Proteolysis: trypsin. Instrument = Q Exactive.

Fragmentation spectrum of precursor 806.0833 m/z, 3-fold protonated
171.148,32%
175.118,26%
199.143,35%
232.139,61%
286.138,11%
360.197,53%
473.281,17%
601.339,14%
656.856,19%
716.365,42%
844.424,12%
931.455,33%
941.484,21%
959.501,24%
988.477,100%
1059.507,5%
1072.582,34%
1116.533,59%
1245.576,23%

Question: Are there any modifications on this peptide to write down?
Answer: No, none.

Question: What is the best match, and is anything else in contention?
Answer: VVVTKDDTTIVEGAGSQDQIQGR
P(correct): 99%

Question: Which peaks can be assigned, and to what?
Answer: 988.477: y9; 232.139: y2; 1116.533: y11; 360.197: y3; 716.365: y6; 199.143: b2; 1072.582: b10; 931.455: y8; 171.148: a2; 175.118: y1; 959.501: b9; 1245.576: y12; 941.484: b9-H2O; 473.281: y4; 601.339: y5; 844.424: y7; 286.138: internal VEG; 1059.507: y10

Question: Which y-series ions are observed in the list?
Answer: y1, y2, y3, y4, y5, y6, y7, y8, y9, y10, y11 and y12.

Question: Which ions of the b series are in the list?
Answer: b2, b9 and b10.